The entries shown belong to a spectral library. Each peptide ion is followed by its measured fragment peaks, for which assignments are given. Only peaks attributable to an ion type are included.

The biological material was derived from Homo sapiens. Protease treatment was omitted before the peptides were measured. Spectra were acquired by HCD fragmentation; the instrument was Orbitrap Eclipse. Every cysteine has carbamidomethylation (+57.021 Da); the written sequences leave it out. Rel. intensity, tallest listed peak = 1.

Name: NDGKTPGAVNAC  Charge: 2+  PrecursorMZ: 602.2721
(127.086, 0.03) PG-CO internal, (133.042, 0.16) C(cam) immonium, (155.081, 0.05) PG internal, (158.091, 0.08) NA-CO internal, (179.048, 1.00) y1, (186.086, 0.10) NA internal, (186.124, 0.10) GK internal, (202.081, 0.11) a2,
(213.048, 0.03) b2-NH3, (214.119, 0.08) VN internal, (226.118, 0.15) PGA internal, (230.076, 0.23) b2, (250.085, 0.50) y2, (285.154, 0.06) AVN internal, (287.099, 0.04) b3, (325.188, 0.12) PGAV internal,
(327.166, 0.05) TPGA internal, (346.116, 0.04) y3-H2O, (347.102, 0.11) y3-NH3, (364.129, 0.15) y3, (397.180, 0.04) b4-H2O, (415.195, 0.09) b4, (420.711, 0.03) b9²⁺, (439.228, 0.13) PGAVN internal,
(446.174, 0.05) y4-NH3, (463.201, 0.05) y4, (469.225, 0.05) b10-NH3²⁺, (477.731, 0.05) b10²⁺, (498.231, 0.06) b5-H2O, (510.268, 0.12) PGAVNA internal, (513.254, 0.09) b11²⁺, (516.241, 0.28) b5,
(593.763, 0.04) precursor-NH3²⁺, (670.316, 0.05) b7, (671.287, 0.12) y7-NH3, (688.306, 0.27) y7, (723.343, 0.13) b8-H2O, (724.334, 0.09) b8-NH3, (741.349, 0.23) b8, (789.356, 0.04) y8,
(822.407, 0.12) b9-H2O, (823.395, 0.08) b9-NH3, (840.416, 0.25) b9, (917.450, 0.03) y9, (937.436, 0.04) b10-NH3, (954.453, 0.13) b10, (957.448, 0.06) y10-NH3, (974.463, 0.14) y10,
(1007.484, 0.04) b11-H2O, (1008.480, 0.07) b11-NH3, (1025.491, 0.10) b11
Chance of being right: 99%